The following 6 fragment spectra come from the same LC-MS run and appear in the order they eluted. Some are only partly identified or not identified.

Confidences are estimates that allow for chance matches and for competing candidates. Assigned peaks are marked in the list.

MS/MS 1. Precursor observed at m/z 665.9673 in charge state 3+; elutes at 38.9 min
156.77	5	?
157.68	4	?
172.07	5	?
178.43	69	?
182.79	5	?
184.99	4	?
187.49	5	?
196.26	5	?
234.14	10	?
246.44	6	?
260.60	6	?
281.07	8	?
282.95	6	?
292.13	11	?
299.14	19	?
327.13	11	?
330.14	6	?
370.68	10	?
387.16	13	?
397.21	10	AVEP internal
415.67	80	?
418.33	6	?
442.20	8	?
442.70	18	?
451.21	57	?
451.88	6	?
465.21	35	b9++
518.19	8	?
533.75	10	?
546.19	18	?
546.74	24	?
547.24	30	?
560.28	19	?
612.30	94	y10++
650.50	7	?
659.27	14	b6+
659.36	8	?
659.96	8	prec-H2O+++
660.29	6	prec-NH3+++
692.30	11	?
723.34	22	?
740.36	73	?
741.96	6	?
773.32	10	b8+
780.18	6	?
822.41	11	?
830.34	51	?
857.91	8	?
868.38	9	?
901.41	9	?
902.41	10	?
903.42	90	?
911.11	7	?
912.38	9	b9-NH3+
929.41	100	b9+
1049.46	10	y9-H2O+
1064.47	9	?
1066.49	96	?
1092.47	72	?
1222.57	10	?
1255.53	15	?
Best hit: M(ox)DAVEPGGRGWASM(ox)LAC(cam)R - 25%; else KDNC(cam)KYVPNSGQEDADR - 10%
Different peptides fit this precursor.

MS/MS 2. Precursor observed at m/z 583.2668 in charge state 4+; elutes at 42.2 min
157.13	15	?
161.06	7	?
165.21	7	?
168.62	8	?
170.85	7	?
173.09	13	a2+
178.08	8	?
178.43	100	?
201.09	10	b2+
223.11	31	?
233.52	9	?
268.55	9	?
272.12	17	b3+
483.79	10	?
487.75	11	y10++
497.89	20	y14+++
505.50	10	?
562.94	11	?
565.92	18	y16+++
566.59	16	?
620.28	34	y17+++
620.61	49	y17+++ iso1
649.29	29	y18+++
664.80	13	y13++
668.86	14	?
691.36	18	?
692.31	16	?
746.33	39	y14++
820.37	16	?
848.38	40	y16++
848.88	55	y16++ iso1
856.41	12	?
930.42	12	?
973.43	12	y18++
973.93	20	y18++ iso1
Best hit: EAALSYGFYGC(cam)HC(cam)GVGGRGSPK - 90%

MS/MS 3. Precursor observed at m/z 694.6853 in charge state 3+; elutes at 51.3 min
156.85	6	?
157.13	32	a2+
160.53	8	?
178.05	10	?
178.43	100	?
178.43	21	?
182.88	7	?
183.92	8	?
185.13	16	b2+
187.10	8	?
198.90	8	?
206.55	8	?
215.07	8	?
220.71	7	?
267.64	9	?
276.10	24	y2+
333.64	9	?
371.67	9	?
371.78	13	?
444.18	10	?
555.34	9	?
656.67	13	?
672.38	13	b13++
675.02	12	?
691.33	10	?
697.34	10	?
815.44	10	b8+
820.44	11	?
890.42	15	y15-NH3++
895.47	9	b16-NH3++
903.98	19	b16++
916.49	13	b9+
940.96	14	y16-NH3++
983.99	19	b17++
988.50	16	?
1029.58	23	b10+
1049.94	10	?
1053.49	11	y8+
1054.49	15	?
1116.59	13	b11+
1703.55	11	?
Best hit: AITTRSGQTLSKVWYNC(cam)P - 90%

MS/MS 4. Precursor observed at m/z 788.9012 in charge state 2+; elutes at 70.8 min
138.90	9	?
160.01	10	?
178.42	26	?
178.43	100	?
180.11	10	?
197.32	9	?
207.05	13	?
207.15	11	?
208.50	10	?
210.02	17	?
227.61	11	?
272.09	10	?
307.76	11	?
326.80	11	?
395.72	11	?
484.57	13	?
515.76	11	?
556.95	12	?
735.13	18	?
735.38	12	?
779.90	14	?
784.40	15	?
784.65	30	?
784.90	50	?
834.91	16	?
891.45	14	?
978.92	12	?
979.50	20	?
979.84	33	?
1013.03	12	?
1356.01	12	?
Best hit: no reliable match

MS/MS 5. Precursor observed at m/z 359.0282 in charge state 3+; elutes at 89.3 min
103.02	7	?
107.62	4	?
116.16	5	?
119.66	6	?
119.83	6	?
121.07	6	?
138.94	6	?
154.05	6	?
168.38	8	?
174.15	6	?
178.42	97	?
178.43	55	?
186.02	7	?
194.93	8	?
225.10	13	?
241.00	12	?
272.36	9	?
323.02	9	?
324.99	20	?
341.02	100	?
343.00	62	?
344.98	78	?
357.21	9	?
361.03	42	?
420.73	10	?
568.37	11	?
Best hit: unknown

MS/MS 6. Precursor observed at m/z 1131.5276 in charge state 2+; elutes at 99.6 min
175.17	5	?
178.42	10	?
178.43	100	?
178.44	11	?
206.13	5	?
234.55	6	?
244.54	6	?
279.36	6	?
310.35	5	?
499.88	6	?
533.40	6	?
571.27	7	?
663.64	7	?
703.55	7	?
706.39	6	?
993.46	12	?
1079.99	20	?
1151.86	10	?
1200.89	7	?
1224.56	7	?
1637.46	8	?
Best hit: unassigned

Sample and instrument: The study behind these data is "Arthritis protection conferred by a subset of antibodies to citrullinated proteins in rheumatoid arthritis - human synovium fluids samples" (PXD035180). The sample under study is from Homo sapiens. Conditions of this sample: material: synovial fluid, immunoprecipitated; clinical group: rheumatoid arthritis. The proteins had been digested by trypsin. Tandem mass spectra were obtained on Orbitrap Fusion Lumos by means of HCD fragmentation.